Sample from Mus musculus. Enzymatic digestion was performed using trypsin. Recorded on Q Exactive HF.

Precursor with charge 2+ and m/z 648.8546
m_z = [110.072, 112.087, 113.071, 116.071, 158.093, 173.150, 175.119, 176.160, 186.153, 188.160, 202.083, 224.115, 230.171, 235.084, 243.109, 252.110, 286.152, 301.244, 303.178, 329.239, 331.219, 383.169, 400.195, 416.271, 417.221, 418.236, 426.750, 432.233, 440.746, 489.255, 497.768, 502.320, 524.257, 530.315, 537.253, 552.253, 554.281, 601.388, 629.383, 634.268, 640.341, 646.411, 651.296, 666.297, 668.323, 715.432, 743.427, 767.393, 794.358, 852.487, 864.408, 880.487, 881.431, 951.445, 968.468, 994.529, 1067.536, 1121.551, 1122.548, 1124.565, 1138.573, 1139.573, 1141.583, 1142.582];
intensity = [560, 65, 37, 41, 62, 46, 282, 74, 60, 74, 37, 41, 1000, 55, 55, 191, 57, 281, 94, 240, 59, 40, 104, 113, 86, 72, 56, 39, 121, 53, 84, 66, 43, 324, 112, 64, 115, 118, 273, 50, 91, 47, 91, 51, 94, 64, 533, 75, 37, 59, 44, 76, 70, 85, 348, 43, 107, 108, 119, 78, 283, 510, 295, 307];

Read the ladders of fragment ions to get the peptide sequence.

The precursor ion (m/z 648.8546, charge 2+) has a neutral mass of 1295.695 Da.

y series | from C-terminus | start H2O + H+ (19.018):
y1 175.119: +156.101 = R
y2 303.178: +128.059 = Q
y3 417.221: +114.043 = N
y4 554.281: +137.060 = H
y5 668.323: +114.042 = N
y6 767.393: +99.070 = V
y7 881.431: +114.038 = N
y8 968.468: +87.037 = S
Last y ion to whole peptide (MH+): 328.23 = V with the terminal +229.16

Reading the b ions from the N-terminus, with a proton (1.007) as the start:
b1 329.239: +328.232 = V with the terminal +229.16
b2 416.271: +87.032 = S
b3 530.315: +114.044 = N
b4 629.383: +99.068 = V
b5 743.427: +114.044 = N
b6 880.487: +137.060 = H
b7 994.529: +114.042 = N
Remaining mass between the last b ion and MH+ - H2O: 284.16 = maybe Q + R; order not shown

Result: [TMT6plex]-VSNVNHNQR, 1295.690 Da (calculated).

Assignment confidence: very high
Peak identities: H immonium 110.072; R-NH3 immonium 112.087; y1-NH3 158.093; y1 175.119; int(SN) 202.083; int(NH-CO) 224.115; tag ion 230.171; int(NQ) 243.109; int(NH) 252.110; y2-NH3 286.152; a1 301.244; y2 303.178; b1 329.239; y3-NH3 400.195; b2 416.271; y3 417.221; b6-NH3²⁺ 432.233; b6²⁺ 440.746; b7-NH3²⁺ 489.255; b7²⁺ 497.768; a3 502.320; b3 530.315; y4-NH3 537.253; y4 554.281; a4 601.388; b4 629.383; precursor-NH3²⁺ 640.341; y5-NH3 651.296; y5 668.323; a5 715.432; b5 743.427; y6 767.393; a6 852.487; y7-NH3 864.408; b6 880.487; y7 881.431; y8-NH3 951.445; y8 968.468; b7 994.529